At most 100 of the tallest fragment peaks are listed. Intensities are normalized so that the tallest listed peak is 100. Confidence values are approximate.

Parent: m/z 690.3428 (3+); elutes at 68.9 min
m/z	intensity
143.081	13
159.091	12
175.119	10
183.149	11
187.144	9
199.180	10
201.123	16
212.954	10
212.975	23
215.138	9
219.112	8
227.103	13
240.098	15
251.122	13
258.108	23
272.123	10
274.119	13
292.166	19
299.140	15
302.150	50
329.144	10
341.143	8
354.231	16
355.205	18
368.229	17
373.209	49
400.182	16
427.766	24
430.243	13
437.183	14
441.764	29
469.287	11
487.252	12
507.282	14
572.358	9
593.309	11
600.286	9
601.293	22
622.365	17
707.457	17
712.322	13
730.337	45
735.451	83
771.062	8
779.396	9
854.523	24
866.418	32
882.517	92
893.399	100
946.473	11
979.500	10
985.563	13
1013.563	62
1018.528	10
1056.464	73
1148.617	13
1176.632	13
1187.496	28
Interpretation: PTRPIGLFMYYENNPEK (prob. 0.99)
Modified residues: none; Molecular formula: C95H141N23O27S; Theoretical neutral mass: 2068.0088 Da; Mass error: -1.1 ppm; Matched intensity: 60%; Cleavages seen: 10 of 16; Source protein: Acyl-coenzyme A synthetase ACSM1, mitochondrial (ACSM1, Q9BEA2); Species: Bos taurus
Identified fragments: 373.209 y3, 487.252 y4, 601.293 y5, 730.337 y6, 893.399 y7, 1056.464 y8, 1187.496 y9, 355.205 b3, 622.365 b6, 735.451 b7, 368.229 b7 2+, 882.517 b8, 441.764 b8 2+, 1013.563 b9, 507.282 b9 2+, 1176.632 b10, 712.322 y6-H2O, 707.457 a7, 854.523 a8, 985.563 a9, 227.103 int. PE, 341.143 int. NPE

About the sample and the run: The sample originates from Bos taurus. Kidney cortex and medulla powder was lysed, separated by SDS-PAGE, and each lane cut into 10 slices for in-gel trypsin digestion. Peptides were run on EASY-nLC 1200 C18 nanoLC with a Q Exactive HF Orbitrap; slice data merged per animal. The digest was prepared with trypsin. Analysis was carried out on Q Exactive HF.